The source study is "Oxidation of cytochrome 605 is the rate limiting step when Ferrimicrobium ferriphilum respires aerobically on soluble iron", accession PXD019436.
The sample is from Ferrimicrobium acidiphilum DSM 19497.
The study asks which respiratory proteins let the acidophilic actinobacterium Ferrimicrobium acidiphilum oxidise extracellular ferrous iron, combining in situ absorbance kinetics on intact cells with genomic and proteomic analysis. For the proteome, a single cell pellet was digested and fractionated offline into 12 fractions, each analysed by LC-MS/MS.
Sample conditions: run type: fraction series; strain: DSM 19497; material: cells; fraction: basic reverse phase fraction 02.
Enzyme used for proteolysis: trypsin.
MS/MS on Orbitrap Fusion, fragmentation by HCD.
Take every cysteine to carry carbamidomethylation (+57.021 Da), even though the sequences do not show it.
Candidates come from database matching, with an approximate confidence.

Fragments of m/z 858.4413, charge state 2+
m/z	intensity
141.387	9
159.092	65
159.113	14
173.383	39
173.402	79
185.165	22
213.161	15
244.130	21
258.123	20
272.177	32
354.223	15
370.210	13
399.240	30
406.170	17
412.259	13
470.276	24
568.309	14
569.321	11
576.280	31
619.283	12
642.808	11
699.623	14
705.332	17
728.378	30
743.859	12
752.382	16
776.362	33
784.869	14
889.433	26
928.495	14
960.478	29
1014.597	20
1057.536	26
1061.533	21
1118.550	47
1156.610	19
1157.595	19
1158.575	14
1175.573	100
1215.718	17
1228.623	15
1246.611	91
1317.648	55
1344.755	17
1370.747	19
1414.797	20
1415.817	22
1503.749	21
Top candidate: VLWAAGGTAIAEGISHY
Assignment confidence: 99%
Modifications: none
Monoisotopic mass: 1714.8679 Da
Precursor mass error: +0.1 ppm
Cleavages seen: 12 of 16
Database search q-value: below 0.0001
Protein: Undecaprenyl-diphosphatase BcrC (bcrC, A0A0D8FUM3)
Residues: 65-81
Fragment annotation: {"1175.57": "y12", "1246.61": "y13", "159.09": "W immonium", "1317.65": "y14", "1118.55": "y11", "776.36": "y7", "576.28": "y5", "399.24": "b3", "960.48": "y9", "889.43": "y8", "470.28": "b4", "185.17": "a2", "1503.75": "y15", "1061.53": "y10", "258.12": "internal WA", "406.17": "y3", "705.33": "y6", "213.16": "b2"}